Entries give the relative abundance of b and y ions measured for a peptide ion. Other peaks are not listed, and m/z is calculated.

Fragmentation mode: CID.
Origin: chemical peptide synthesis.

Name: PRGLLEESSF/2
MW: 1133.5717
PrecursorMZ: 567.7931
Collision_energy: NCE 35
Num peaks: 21
166.086 14 y1
253.118 48 y2
254.161 12 b2
311.183 4 b3
333.700 6 b6++
340.150 15 y3
398.222 19 b7++
424.267 24 b4
441.738 40 b8++
469.193 13 y4
485.254 50 b9++
537.351 60 b5
598.235 10 y5
666.393 72 b6
711.320 9 y6
795.436 100 b7
824.404 1 y7
881.425 4 y8
882.468 59 b8
969.500 35 b9
1037.526 1 y9

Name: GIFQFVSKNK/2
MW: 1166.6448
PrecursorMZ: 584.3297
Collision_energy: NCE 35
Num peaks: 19
171.113 1 b2
261.156 15 y2
318.181 10 b3
389.251 7 y3
425.743 6 y7++
446.240 5 b4
476.283 37 y4
499.277 87 y8++
511.277 3 b9++
555.819 16 y9++
575.351 100 y5
593.308 6 b5
692.377 11 b6
722.420 61 y6
779.409 7 b7
850.478 19 y7
907.504 4 b8
997.547 19 y8
1021.547 12 b9

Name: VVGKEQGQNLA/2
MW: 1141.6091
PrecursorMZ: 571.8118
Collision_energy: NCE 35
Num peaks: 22
199.144 8 b2
203.139 2 y2
256.166 1 b3
317.182 4 y3
384.261 3 b4
413.725 9 b8++
444.233 2 y8++
445.241 4 y4
470.746 18 b9++
472.743 12 y9++
502.262 13 y5
513.303 37 b5
522.278 15 y10++
527.288 100 b10++
630.321 3 y6
641.362 23 b6
698.383 4 b7
759.363 4 y7
826.442 16 b8
887.458 3 y8
940.485 10 b9
944.480 56 y9

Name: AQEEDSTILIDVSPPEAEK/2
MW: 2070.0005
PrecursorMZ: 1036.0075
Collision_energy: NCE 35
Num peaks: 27
347.193 2 y3
458.188 1 b4
542.780 6 y10++
573.215 7 b5
660.247 1 b6
670.341 100 y6
757.373 60 y7
761.295 3 b7
856.441 28 y8
874.379 16 b8
936.460 2 y17++
971.468 82 y9
987.463 15 b9
1084.552 31 y10
1100.547 26 b10
1197.636 61 y11
1215.574 9 b11
1310.720 10 y12
1314.642 20 b12
1401.674 41 b13
1411.768 5 y13
1498.800 4 y14
1613.827 2 y15
1724.823 2 b16
1742.870 1 y16
1795.860 2 b17
1924.902 2 b18

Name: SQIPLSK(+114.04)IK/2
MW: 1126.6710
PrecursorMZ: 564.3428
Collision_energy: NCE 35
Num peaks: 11
216.098 38 b2
329.182 27 b3
400.255 4 y6++
456.797 7 y7++
502.335 2 y3
539.319 1 b5
589.367 3 y4
702.451 2 y5
799.504 100 y6
912.588 13 y7
981.573 3 b8

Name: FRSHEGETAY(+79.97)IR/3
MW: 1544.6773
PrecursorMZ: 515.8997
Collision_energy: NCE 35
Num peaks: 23
175.119 1 y1
264.638 3 b4++
288.203 3 y2
304.177 1 b2
329.159 14 b5++
352.162 3 y5++
357.670 11 b6++
422.191 26 b7++
472.715 13 b8++
508.233 4 b9++
509.716 100 y8++
528.268 15 b4
531.233 14 y3
602.270 16 y4
621.761 1 y10++
629.748 4 b10++
657.310 3 b5
686.290 2 b11++
703.317 19 y5
714.332 2 b6
832.360 1 y6
843.374 3 b7
889.382 7 y7

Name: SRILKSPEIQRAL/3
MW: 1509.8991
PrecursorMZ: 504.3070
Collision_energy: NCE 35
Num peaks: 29
180.124 1 y3++
244.140 5 b2
299.705 2 b5++
300.695 2 y5++
343.221 17 b6++
357.224 9 b3
359.240 9 y3
365.216 2 y6++
391.748 7 b7++
413.743 79 y7++
456.269 15 b8++
457.259 25 y8++
470.309 24 b4
487.299 49 y4
512.811 3 b9++
521.306 4 y9++
576.840 3 b10++
577.848 3 y10++
598.404 100 b5
600.383 73 y5
634.390 8 y11++
654.891 2 b11++
685.436 24 b6
690.410 3 b12++
712.441 5 y12++
729.425 25 y6
782.488 1 b7
826.478 23 y7
913.510 5 y8

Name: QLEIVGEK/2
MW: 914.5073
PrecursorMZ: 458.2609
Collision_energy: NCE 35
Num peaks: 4
333.177 100 y3
432.245 87 y4
545.329 27 y5
674.372 27 y6

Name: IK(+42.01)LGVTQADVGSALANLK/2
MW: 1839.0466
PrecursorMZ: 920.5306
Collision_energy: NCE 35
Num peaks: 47
260.197 1 y2
284.197 19 b2
374.240 14 y3
397.281 19 b3
436.764 1 y9++
445.277 25 y4
454.302 8 b4
494.277 3 y10++
529.796 5 y11++
534.308 3 b10++
553.371 33 b5
558.361 16 y5
562.819 2 b11++
593.825 2 y12++
606.335 4 b12++
629.398 13 y6
641.854 5 b13++
644.349 5 y13++
654.419 15 b6
693.883 3 y14++
698.396 5 b14++
716.430 21 y7
722.394 3 y15++
773.452 88 y8
778.936 17 y16++
782.477 20 b7
790.936 10 b16++
847.478 34 b17++
853.514 18 b8
863.989 26 y17++
872.520 32 y9
968.541 23 b9
987.547 72 y10
1058.584 51 y11
1067.609 41 b10
1124.631 12 b11
1186.643 35 y12
1211.663 9 b12
1282.700 14 b13
1287.690 100 y13
1386.759 7 y14
1395.784 19 b14
1443.780 44 y15
1466.821 14 b15
1556.864 48 y16
1580.864 7 b16
1693.948 11 b17

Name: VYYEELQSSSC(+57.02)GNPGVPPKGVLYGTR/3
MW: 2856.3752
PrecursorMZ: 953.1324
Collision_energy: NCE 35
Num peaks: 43
333.188 1 y3
426.202 2 b3
495.790 3 y9++
496.251 5 y4
544.317 100 y10++
555.245 2 b4
593.851 2 y11++
609.336 5 y5
622.362 2 y12++
670.888 24 y13++
684.288 6 b5
708.404 2 y6
727.909 4 y14++
756.420 16 y15++
765.425 14 y7
797.372 15 b6
879.951 35 y17++
893.520 5 y8
923.467 37 y18++
925.430 28 b7
966.983 35 y19++
990.573 5 y9
1012.462 7 b8
1031.013 34 y20++
1046.986 2 b19++
1075.497 2 b20++
1087.626 34 y10
1099.494 4 b9
1125.031 2 b21++
1152.076 34 y22++
1181.573 2 b22++
1186.526 5 b10
1216.597 11 y23++
1243.716 2 y12
1263.104 1 b23++
1298.129 11 y24++
1340.769 2 y13
1342.139 2 b25++
1346.557 2 b11
1403.578 7 b12
1511.833 1 y15
1517.621 4 b13
1770.764 15 b16